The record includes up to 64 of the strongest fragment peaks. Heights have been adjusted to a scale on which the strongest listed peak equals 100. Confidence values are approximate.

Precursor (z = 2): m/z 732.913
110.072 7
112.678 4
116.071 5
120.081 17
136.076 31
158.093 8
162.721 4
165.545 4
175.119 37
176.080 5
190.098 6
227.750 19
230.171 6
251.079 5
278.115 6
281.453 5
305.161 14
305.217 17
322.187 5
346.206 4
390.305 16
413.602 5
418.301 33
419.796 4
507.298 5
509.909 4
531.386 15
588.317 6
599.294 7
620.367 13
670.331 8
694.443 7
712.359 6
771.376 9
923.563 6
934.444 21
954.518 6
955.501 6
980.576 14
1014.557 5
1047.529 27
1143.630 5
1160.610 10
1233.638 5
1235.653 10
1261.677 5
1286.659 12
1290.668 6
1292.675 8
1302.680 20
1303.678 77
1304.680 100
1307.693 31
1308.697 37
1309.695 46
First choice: [TMTpro]-LIYTAGGYFR (prob. 99%)
Modified residues: a TMTpro tag on the N-terminus
Elemental formula: C64[13C]7H106N14[15N]2O17
Calculated mass: 1463.8097 Da
Share of listed intensity explained: 38%
Bond coverage: 9 of 9
From protein: Kelch-like ECH-associated protein 1 (KEAP1, Q14145)
Protein positions: 327-336
Taxon: Homo sapiens
Observed mass: 1463.811 Da
Residues the ladder does not order: none
Annotated peaks:
y1: 175.119
y2: 322.187
y5: 599.294
y6: 670.331
y7: 771.376
y8: 934.444
y9: 1047.529
b1: 418.301
b2: 531.386
b3: 694.443
b6: 923.563
b7: 980.576
b8: 1143.630
y1-NH3: 158.093
y2-NH3: 305.161
a1: 390.305
GGY internal: 278.115
immonium F: 120.081
immonium Y: 136.076
cleaved tag: 305.217

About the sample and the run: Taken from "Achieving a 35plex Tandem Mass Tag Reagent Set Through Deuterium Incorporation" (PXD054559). Taxonomy: Homo sapiens. Conditions of this sample: material: cells. Proteins were cut into peptides with trypsin. Fragment ions were generated by HCD.